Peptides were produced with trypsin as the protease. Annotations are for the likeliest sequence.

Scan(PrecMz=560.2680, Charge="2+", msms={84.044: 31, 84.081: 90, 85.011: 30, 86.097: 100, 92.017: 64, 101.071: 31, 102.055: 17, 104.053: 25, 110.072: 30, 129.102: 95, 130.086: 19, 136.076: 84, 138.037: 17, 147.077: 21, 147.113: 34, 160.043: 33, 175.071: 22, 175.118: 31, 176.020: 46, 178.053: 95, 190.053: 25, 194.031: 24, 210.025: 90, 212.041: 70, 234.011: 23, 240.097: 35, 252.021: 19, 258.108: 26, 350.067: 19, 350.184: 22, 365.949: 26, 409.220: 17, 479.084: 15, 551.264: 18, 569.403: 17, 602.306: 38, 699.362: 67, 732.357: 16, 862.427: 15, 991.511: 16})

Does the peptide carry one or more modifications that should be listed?
Yes, carbamidomethylation on C7.

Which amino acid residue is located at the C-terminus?
R, arginine.

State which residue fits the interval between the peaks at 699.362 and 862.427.
The match is tyrosine (Y): gap 163.065, residue mass 163.063.

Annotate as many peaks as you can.
175.118 [y1], 602.306 [y5], 699.362 [y6], 350.184 [y6++], 862.427 [y7], 258.108 [b2], 240.097 [b2-H2O], 101.071 [a1], 551.264 [precursor-H2O++], 84.044 [immonium E-H2O], 86.097 [immonium L/I], 102.055 [immonium E], 136.076 [immonium Y]

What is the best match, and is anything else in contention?
QEYPPLC[Carbamidomethyl]GR
P(correct): 99%

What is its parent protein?
Spliceosome-associated protein 130 A (SAP130A, P0DKL4), residues 1148 to 1156 (not unique: other genes encoding it, 2).